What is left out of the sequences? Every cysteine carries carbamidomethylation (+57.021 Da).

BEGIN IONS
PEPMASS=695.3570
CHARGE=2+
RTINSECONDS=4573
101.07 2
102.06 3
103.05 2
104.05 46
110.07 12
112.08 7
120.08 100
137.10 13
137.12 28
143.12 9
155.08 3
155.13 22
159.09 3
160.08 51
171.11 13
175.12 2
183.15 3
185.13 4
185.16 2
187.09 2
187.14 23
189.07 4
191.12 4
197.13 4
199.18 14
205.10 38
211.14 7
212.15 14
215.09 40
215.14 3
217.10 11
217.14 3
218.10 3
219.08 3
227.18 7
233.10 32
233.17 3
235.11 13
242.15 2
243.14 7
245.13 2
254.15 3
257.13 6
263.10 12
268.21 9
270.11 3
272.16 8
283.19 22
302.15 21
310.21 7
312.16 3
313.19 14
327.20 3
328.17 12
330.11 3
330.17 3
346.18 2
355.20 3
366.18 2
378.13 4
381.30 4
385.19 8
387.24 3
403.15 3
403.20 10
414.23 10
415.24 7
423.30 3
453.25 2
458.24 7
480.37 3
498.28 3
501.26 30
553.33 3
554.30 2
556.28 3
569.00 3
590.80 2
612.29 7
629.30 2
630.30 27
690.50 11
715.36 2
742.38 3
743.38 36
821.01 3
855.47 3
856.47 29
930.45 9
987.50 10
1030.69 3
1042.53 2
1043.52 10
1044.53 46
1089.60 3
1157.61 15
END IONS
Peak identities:
ion	m/z
y1 +K(+8.01)	155.13
y2 +G	212.15
y3 +A	283.19
y4 +M	414.23
y5 +S	501.26
y6 +E	630.30
y7 +I	743.38
y8 +L	856.47
y9 +M	987.50
y10 +G	1044.53
y11 +I	1157.61
b2 +MT	233.10
b3 +I	346.18
b4 +G	403.20
y1-18	137.12
y6-18	612.29
b2-18	215.09
b3-18	328.17
b4-18	385.19
a2	205.10
int IG-28	143.12
int IG	171.11
int TI-28	187.14
int GM	189.07
int TI-18	197.13
int LI-28	199.18
int TI	215.14
int ML-28	217.14
int SM	219.08
int LI	227.18
int IE	243.14
int ML	245.13
int TIG-18	254.15
int TIG	272.16
int IGM	302.15
int IES-18	312.16
int IES	330.17
int IGML	415.24
imm E	102.06
imm M	104.05
Sequence: MTIGMLIESMAGK(+8.01) (0.99)
Error: +2.7 ppm; Intensity explained: 60%; Protein: DNA-directed RNA polymerase I subunit RPA2 (POLR1B, Q9H9Y6); Observed mass: 1388.699 Da

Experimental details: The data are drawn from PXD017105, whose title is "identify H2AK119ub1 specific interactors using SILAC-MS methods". The sample was taken from Homo sapiens. Conditions of this sample: strain: HEK293T; material: nuclear extract pull-down; extract: mononucleosome pull-down, in-gel digest; bait: H2AK119ub1 mononucleosome and unmodified H2A mononucleosome mixed. The digestion used trypsin. The fragmentation method was HCD, and the measurements were made on Q Exactive.